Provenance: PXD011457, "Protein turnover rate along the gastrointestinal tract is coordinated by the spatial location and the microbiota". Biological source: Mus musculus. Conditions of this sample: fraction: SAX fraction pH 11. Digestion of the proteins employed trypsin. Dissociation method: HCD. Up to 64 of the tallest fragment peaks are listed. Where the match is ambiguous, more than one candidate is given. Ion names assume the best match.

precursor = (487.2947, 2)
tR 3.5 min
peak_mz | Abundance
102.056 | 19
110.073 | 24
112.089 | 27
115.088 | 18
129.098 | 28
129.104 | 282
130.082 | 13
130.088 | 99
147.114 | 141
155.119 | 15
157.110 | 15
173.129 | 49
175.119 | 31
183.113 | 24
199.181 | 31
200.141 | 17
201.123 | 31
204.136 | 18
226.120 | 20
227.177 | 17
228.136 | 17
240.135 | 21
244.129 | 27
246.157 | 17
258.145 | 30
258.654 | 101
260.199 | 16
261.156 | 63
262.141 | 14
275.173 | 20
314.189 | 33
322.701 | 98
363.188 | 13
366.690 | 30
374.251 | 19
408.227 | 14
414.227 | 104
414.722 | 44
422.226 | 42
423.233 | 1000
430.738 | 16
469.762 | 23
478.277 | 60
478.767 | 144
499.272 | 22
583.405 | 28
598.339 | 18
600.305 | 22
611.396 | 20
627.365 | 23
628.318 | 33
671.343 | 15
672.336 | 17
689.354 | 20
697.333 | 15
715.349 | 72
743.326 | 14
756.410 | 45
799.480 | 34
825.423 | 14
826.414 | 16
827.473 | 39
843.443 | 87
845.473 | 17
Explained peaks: 147.11 is y1+, 363.19 is y3+, 611.40 is b6+, 827.47 is b8+, 129.10 is y1-H2O+, 130.09 is y1-NH3+, 258.15 is y2-H2O+, 244.13 is y5-H2O++, 799.48 is y8-H2O+, 583.41 is a6+, 102.06 is immonium E, 112.09 is immonium R-NH3
Candidates:
1. RIAKAASEK	probable
Elemental formula: C41H76N14O13
Theoretical neutral mass: 972.5716 Da
Precursor error: +3.3 ppm
Explained intensity: 22%
Backbone bonds with an ion: 2 of 8
Taxon: Mus musculus
Measured neutral mass: 972.575 Da
Order not fixed by the main ion series: R1-A6, S7-E8